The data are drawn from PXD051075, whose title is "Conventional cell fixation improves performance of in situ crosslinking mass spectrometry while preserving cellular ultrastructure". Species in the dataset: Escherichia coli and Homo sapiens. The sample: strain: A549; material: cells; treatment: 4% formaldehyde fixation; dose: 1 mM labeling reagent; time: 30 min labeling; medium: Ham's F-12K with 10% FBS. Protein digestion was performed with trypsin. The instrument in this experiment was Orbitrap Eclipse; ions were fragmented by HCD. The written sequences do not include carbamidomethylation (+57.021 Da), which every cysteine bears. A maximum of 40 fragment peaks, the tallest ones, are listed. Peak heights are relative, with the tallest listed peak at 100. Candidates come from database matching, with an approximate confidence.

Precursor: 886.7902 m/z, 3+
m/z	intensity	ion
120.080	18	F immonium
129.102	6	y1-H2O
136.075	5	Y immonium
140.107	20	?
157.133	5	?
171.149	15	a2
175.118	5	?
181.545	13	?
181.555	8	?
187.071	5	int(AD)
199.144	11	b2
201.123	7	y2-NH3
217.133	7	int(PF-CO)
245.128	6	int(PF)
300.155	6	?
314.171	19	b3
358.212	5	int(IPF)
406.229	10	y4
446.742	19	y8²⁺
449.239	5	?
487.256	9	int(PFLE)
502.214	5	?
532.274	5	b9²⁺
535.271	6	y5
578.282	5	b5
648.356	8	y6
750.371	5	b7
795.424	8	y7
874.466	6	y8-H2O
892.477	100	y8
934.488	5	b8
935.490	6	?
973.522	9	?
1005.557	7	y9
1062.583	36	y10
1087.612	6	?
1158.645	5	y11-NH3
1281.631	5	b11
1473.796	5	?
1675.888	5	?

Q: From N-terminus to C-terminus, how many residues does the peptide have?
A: A total of 24 residues.

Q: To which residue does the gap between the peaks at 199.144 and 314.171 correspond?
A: Between the peaks lies a gap of 115.027, matching aspartate (D), for which the residue mass is 115.027.

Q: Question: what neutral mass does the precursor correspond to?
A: 2657.349 Da, found by subtracting 1.00728 from the m/z and multiplying the difference by 3.

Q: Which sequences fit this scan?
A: {"VVDYTTAK(+56.03)EFADSLGIPFLETSAK": "fairly confident, 90%"}

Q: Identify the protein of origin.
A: Ras-related protein Rab-1A (RAB1A, P62820, Homo sapiens), residues 133 to 156.